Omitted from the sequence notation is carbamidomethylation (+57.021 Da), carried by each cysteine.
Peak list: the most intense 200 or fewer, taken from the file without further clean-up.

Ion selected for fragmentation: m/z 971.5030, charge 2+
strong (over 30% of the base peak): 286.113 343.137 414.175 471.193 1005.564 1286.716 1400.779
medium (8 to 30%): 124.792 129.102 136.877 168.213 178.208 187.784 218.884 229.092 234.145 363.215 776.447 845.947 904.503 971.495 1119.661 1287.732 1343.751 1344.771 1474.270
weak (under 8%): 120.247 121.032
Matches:
1) (+43.01)-GGAGGAGAGGPALTGALSSAALSK (fairly confident, 90%)
Mods: carbamylation on the N-terminus
Bond coverage: 12 of 23
Observed mass: 1940.991 Da
Labelled peaks: 129.102 [y1-H2O] | 229.092 [b3] | 234.145 [y2] | 286.113 [b4] | 343.137 [b5] | 414.175 [b6] | 471.193 [b7] | 776.447 [y8] | 904.503 [y10] | 971.495 [precursor²⁺] | 1005.564 [y11] | 1286.716 [y14] | 1343.751 [y15] | 1400.779 [y16]

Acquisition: The study covers Spodoptera frugiperda and Trichoplusia ni. Recorded for this sample: strain: High Five; material: cells; extract: tryptic peptides, high pH reversed-phase prefractionated; method: MaxQuant Andromeda peak list, HCD FTMS. Proteins were cut into peptides with trypsin. Multiply charged fragments may be listed at their singly charged m/z, since the data were charge-deconvoluted.